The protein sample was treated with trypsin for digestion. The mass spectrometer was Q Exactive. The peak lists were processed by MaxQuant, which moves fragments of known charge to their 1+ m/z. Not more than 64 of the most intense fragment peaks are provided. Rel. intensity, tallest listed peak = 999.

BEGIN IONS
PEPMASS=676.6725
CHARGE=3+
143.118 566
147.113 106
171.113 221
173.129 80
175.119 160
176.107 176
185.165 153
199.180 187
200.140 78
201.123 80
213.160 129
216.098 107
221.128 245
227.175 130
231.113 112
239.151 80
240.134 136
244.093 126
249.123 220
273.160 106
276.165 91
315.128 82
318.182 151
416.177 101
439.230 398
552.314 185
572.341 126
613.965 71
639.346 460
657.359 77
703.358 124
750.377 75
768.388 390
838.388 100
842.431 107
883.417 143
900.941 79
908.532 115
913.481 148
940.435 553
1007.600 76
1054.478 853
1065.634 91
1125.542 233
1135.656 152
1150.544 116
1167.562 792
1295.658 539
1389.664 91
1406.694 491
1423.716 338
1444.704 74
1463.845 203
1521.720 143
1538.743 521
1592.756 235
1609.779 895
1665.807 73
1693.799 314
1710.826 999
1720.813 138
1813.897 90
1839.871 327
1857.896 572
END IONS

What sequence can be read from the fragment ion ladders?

The 3+ precursor at m/z 676.6725 corresponds to a neutral mass of 2026.996 Da.

The y ladder begins at 19.018 (water plus a proton) and is read from the C-terminus:
y1 175.119: +156.101 = R
y2 276.165: +101.046 = T
y3 439.230: +163.065 = Y
y4 552.314: +113.084 = L/I
y5 639.346: +87.032 = S
y6 768.388: +129.042 = E
y7 883.417: +115.029 = D
y8 940.435: +57.018 = G
y9 1054.478: +114.043 = N
y10 1167.562: +113.084 = L/I
y11 1295.658: +128.096 = K
y12 1423.716: +128.058 = Q
y13 1538.743: +115.027 = D
y14 1609.779: +71.036 = A
y15 1710.826: +101.047 = T
y16 1857.896: +147.070 = F
Whole peptide (MH+) minus the last y ion: 170.11 = a gap consistent with A + V, or G + L/I

The b ladder begins at 1.007 (a proton) and is read from the N-terminus:
b2 171.113: +170.106 = a gap consistent with A + V, or G + L/I
b3 318.182: +147.069 = F
b ion 1389.664: +1071.482 = a stretch that the mass alone does not identify

Combined: {170.106}FTADQKLNGDESLYTR. These steps give only the mass of each gap. L = Leu or Ile.

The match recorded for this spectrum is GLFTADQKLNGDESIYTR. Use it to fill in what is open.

GL accounts for the 170.106 gap (calc. 170.106).
Total: 2026.996 Da calculated, 2026.996 Da from the precursor.

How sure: 99%
Peak identities: 1710.83 = y15, 1609.78 = y14, 1054.48 = y9, 1167.56 = y10, 1857.90 = y16, 143.12 = a2, 940.44 = y8, 1295.66 = y11, 1538.74 = y13, 1406.69 = y12-NH3, 639.35 = y5, 439.23 = y3, 768.39 = y6, 1423.72 = y12, 1839.87 = y16-H2O, 1693.80 = y15-NH3, 221.13 = int FT-CO, 1592.76 = y14-NH3, 171.11 = b2, 249.12 = int FT, 552.31 = y4, 175.12 = y1, 318.18 = b3, 1521.72 = y13-NH3, 883.42 = y7, 244.09 = int DQ, 703.36 = y12-H2O++, 1150.54 = y10-NH3, 231.11 = int FT-H2O, 216.10 = int DQ-CO, 416.18 = int TADQ, 276.17 = y2, 1389.66 = b13, 315.13 = int ADQ, 173.13 = int SI-CO, 201.12 = int SI, 750.38 = y6-H2O